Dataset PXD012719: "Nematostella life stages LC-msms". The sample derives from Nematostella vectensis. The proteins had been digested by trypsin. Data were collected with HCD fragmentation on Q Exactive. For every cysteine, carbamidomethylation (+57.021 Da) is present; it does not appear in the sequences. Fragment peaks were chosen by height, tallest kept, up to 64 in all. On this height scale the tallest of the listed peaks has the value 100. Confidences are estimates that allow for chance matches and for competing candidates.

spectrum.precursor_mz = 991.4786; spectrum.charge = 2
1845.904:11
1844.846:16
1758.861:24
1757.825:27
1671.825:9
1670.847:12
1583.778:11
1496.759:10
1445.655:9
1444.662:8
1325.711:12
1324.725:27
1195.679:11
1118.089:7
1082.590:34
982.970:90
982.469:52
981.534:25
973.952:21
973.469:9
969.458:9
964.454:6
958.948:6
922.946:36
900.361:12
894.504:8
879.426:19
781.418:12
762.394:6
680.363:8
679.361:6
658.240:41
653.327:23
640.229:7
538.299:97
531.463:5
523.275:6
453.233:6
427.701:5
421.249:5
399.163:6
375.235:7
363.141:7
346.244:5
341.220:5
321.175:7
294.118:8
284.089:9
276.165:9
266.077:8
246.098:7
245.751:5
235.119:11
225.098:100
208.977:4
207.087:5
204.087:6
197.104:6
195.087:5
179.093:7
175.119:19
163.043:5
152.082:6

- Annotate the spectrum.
  175.119: y1 +R, 276.165: y2 +T, 375.235: y3 +V, 538.299: y4 +Y, 653.327: y5 +D, 781.418: y6 +K, 894.504: y7 +L, 981.534: y8 +S, 1082.590: y9 +T, 1195.679: y10 +L, 1324.725: y11 +E, 1496.759: y13 +GD, 1583.778: y14 +S, 1670.847: y15 +S, 1757.825: y16 +S, 879.426: y16^2+, 922.946: y17^2+ +S, 225.098: b2 +HS, 399.163: b4 +SS, 658.240: b7 +SGD, 900.361: b9 +EL, 1444.662: b14, 207.087: b2-H2O, 294.118: b3-H2O, 640.229: b7-H2O, 197.104: a2, 982.469: prec-H2O^2+, 982.970: prec-NH3^2+, 1445.655: b14 M+1

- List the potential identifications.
  HSSSSGDELTSLKDYVTR
Estimated confidence: near certain, 99%

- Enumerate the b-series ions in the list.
  b2, b4, b7, b9 and b14.

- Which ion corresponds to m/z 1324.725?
  The ion at m/z 1324.725 is y11, corresponding to the last 11 residues (ELTSLKDYVTR), charge 1+.

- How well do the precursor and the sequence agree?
  The theoretical m/z is 991.4767, which gives an error of +1.9 ppm.

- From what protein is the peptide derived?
  Histidine kinase/HSP90-like ATPase domain-containing protein (NEMVEDRAFT_v1g178640, A7RJ66), residues 460 to 477 (other genes whose proteins hold it: 1).